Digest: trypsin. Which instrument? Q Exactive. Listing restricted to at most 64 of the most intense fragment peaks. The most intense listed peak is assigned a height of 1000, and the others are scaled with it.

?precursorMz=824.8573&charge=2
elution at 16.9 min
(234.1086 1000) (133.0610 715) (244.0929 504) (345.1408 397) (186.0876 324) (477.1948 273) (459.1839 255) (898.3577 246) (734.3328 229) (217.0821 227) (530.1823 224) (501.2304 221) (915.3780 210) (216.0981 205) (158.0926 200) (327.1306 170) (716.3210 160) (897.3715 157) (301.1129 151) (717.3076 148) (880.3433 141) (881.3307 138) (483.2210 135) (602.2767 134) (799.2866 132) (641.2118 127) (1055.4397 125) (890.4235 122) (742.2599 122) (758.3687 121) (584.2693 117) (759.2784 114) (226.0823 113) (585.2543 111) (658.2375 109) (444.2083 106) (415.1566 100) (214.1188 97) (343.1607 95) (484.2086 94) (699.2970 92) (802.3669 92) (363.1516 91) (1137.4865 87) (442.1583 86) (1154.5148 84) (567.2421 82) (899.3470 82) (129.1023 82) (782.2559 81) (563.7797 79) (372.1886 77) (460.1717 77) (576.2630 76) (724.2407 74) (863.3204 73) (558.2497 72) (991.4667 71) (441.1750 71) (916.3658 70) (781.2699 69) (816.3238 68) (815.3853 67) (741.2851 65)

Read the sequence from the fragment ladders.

The neutral mass is 1647.700 Da for the 2+ precursor at m/z 824.8573.

The y ions, taken from the C-terminus, build up from water plus a proton (19.018):
y1 133.0610: +114.0432 = N
y2 234.1086: +101.0476 = T
y3 363.1516: +129.0430 = E
y4 477.1948: +114.0432 = N
y5 576.2630: +99.0682 = V
y7 734.3328: +158.0698 = a gap (could be A + S, or G + T, in either order)
y 890.4235: +156.0907 = a gap (could be R, or G + V, in either order)
y 991.4667: +101.0432 = T
Intact peptide (MH+) less the final y ion: 657.24 = an unresolved gap

b-ion ladder, read starting at the N-terminus, from a single proton (1.007):
b2 186.0876: +185.0803 = a gap (could be A + N, or G + Q, in either order)
b3 301.1129: +115.0253 = D
b4 415.1566: +114.0437 = N
b5 530.1823: +115.0257 = D
b6 658.2375: +128.0552 = Q
b 915.3780: +257.1405 = a gap (could be E + K, or R + T, in either order)

Sequence with mass gaps: (185.0803 Da)DNDQT(156.0907 Da)(158.0698 Da)VNETN.

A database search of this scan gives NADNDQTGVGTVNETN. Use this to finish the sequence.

185.0803 Da is NA, whose residues add up to 185.080.
156.0907 Da is GV, whose residues add up to 156.090.
158.0698 Da is GT, whose residues add up to 158.069.
The peptide's calculated mass is 1647.697 Da.

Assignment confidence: 99%
Fragment annotation: {"y1": 133.0610, "a2": 158.0926, "b2": 186.0876, "int(VN)": 214.1188, "y2-H2O": 216.0981, "y2-NH3": 217.0821, "y2": 234.1086, "int(DQ)": 244.0929, "b3": 301.1129, "int(VNE)": 343.1607, "y3-H2O": 345.1408, "y3": 363.1516, "int(GTVN)": 372.1886, "b4": 415.1566, "int(TVNE)": 444.2083, "y4-H2O": 459.1839, "y4-NH3": 460.1717, "y4": 477.1948, "b5": 530.1823, "y5-H2O": 558.2497, "y5": 576.2630, "b6-NH3": 641.2118, "b6": 658.2375, "y7-H2O": 716.3210, "y7-NH3": 717.3076, "y7": 734.3328, "b7-H2O": 741.2851, "b7-NH3": 742.2599, "b8-NH3": 799.2866, "y8-H2O": 815.3853, "y9": 890.4235, "b9-H2O": 897.3715, "b9-NH3": 898.3577, "b9-NH3 13C": 899.3470, "b9": 915.3780, "b9 13C": 916.3658, "y10": 991.4667, "b11-H2O": 1055.4397, "b12-H2O": 1154.5148}